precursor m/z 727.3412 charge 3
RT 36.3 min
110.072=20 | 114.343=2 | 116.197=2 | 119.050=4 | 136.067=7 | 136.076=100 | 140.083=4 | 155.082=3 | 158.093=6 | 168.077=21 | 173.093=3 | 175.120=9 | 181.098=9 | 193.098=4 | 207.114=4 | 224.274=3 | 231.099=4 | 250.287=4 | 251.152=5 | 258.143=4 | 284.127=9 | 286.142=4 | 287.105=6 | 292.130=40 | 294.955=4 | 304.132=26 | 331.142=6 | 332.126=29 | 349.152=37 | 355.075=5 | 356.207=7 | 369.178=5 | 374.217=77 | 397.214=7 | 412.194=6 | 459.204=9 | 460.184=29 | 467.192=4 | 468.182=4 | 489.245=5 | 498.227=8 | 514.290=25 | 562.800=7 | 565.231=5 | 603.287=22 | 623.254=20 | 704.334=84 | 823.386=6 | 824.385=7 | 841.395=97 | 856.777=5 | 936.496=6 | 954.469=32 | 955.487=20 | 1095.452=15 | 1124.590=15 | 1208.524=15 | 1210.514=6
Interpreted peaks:
  175.120 y1
  374.217 y3
  489.245 y4
  603.287 y5
  704.334 y6
  841.395 y7
  954.469 y8
  1124.590 y10
  562.800 y10++
  349.152 b3
  356.207 y3-H2O
  823.386 y7-H2O
  412.194 y7-H2O++
  168.077 b2-H2O
  331.142 b3-H2O
  332.126 b3-NH3
  459.204 b4-H2O
  460.184 b4-NH3
  623.254 b5-NH3
  1095.452 b10-H2O
  1208.524 b11-H2O
  158.093 a2
  155.082 int(AT-H2O)
  173.093 int(AT)
  231.099 int(TE)
  251.152 int(IH)
  286.142 int(DGL)
  292.130 int(YQ)
  110.072 imm(H)
  136.076 imm(Y)
Top candidate: QGYQYATEDGLIHTNDQAR, probability 0.99
Theoretical neutral mass: 2178.9930 Da; Explained intensity: 79%; Protein match: Epithelial splicing regulatory protein 1 (ESRP1, Q6NXG1); Position in protein: 654-672; Species: Homo sapiens; Observed mass: 2179.002 Da; Stretches of unproven order: Q1-Y3, Q4-D9, G10-L11, Q17-A18

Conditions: Sample species: Homo sapiens. Note that fragmentation was by HCD.